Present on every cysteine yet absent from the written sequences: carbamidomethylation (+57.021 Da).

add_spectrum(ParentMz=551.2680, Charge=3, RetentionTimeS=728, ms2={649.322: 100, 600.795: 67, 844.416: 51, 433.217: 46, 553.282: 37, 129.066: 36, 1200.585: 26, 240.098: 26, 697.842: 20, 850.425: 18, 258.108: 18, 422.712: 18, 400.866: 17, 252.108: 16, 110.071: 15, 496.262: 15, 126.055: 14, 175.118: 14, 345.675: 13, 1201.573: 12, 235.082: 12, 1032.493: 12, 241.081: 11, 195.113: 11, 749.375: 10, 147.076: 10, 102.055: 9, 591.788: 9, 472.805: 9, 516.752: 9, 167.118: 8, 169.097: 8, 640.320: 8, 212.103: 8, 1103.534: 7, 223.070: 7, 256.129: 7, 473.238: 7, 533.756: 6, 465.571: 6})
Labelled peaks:
  175.118 y_1 +R
  496.262 y_4 +PSH
  553.282 y_5 +G
  345.675 y_6(2+) +H
  844.416 y_8 +PG
  422.712 y_8(2+)
  473.238 y_9(2+) +T
  1032.493 y_10 +S
  516.752 y_10(2+)
  1103.534 y_11 +A
  1200.585 y_12 +P
  600.795 y_12(2+)
  649.322 y_13(2+) +P
  433.217 y_13(3+)
  697.842 y_14(2+) +P
  465.571 y_14(3+)
  258.108 b_2 +EQ
  591.788 y_12-H2O(2+)
  640.320 y_13-H2O(2+)
  240.098 b_2-H2O
  241.081 b_2-NH3
  102.055 a_1
  167.118 int. PP-CO
  169.097 int. PA
  195.113 int. PP
  252.108 int. GHG
  256.129 int. PAS
  110.071 Imm-H
Putative peptide: EQPPPASTPGHGPSHR (99%)
Modified residues: none | Error: -2.5 ppm | Explained intensity: 79% | Backbone bonds with an ion: 11 of 15 | Observed mass: 1650.782 Da

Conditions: Sample details: run type: standard. Fragmentation technique: HCD. No biological sample was used; the peptides were synthesised.